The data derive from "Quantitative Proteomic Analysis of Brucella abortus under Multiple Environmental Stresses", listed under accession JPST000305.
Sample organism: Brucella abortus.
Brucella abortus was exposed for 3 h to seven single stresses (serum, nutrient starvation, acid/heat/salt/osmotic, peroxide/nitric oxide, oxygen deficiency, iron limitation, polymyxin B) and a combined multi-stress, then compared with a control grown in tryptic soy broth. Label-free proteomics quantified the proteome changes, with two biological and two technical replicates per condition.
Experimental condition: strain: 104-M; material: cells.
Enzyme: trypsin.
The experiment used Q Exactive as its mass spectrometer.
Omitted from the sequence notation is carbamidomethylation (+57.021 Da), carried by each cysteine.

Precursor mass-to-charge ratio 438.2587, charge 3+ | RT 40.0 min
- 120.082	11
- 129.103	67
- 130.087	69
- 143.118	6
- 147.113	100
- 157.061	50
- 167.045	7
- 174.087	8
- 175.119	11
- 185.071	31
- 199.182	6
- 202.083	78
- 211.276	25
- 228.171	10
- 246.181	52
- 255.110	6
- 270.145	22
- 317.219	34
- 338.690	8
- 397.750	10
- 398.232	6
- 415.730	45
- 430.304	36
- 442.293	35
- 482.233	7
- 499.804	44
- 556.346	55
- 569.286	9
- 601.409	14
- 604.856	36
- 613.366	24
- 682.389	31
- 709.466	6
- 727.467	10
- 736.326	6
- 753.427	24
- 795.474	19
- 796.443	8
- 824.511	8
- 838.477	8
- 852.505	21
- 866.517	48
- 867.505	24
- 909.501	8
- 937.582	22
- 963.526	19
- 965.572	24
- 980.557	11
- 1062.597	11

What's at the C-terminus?
K, that is, lysine.

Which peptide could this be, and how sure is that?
{"SNLDRPSILAVK": 0.99}

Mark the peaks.
129.103: y1-18 | 130.087: y1-17 | 147.113: y1 | 174.087: a2 | 202.083: b2 | 228.171: y2-18 | 246.181: y2 | 317.219: y3 | 430.304: y4 | 442.293: y8(2+) | 499.804: y9(2+) | 556.346: y10(2+) | 604.856: y11-17(2+) | 613.366: y11(2+) | 709.466: y7-18 | 727.467: y7